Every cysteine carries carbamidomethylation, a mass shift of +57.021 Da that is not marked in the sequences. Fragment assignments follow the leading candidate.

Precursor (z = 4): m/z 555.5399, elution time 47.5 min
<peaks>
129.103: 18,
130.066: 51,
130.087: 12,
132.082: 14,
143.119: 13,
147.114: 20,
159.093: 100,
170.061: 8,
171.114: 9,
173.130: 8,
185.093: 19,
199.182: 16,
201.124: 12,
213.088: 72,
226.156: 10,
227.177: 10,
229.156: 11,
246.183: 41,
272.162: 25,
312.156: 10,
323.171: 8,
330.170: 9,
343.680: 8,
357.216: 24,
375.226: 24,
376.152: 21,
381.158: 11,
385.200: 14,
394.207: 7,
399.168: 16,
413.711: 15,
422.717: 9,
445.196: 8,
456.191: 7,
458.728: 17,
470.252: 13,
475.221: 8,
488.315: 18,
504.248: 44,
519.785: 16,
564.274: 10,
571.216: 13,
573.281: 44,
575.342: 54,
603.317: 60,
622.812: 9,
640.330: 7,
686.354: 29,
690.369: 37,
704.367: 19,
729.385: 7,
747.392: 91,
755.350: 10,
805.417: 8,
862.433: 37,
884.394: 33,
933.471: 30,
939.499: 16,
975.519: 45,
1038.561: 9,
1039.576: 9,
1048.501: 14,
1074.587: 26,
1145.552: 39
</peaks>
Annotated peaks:
147.114: y1
246.183: y2
375.226: y3
488.315: y4
575.342: y5
690.369: y6
747.392: y7
933.471: y8
1048.501: y9
1145.552: y10
573.281: y10 2+
622.812: y11 2+
226.156: b2
504.248: b4
603.317: b5
704.367: b6
805.417: b7
862.433: b8
975.519: b9
1074.587: b10
129.103: y1-H2O
130.087: y1-NH3
229.156: y2-NH3
357.216: y3-H2O
729.385: y7-H2O
458.728: y8-NH3 2+
564.274: y10-H2O 2+
323.171: b3-H2O
686.354: b6-H2O
343.680: b6-H2O 2+
394.207: b7-H2O 2+
422.717: b8-H2O 2+
143.119: int. GI-CO
171.114: int. GI
173.130: int. VT-CO
185.093: int. PD-CO
201.124: int. VT
213.088: int. PD
272.162: int. TGI
312.156: int. VPD
330.170: int. SIE
376.152: int. PDY
399.168: int. PDW
445.196: int. DSIE
456.191: int. PDWG
475.221: int. PDYV
571.216: int. PDWGD
159.093: imm(W)
Best candidate: KPDYVTTGIVPDWGDSIEVK, very high, 99%
Modified residues: none | Molecular formula: C101H155N23O33 | Calculated monoisotopic mass: 2218.1158 Da | Precursor error: +6.6 ppm | Matched intensity: 82% | Cleavages seen: 17 of 19 | Source protein: Methionine aminopeptidase 1D, mitochondrial (METAP1D, Q6UB28) | Species: Homo sapiens | Residues whose order the peaks leave open: K1-P2, D3-Y4

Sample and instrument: The sample was obtained from Homo sapiens. Digested with trypsin. Fragmentation mode: HCD.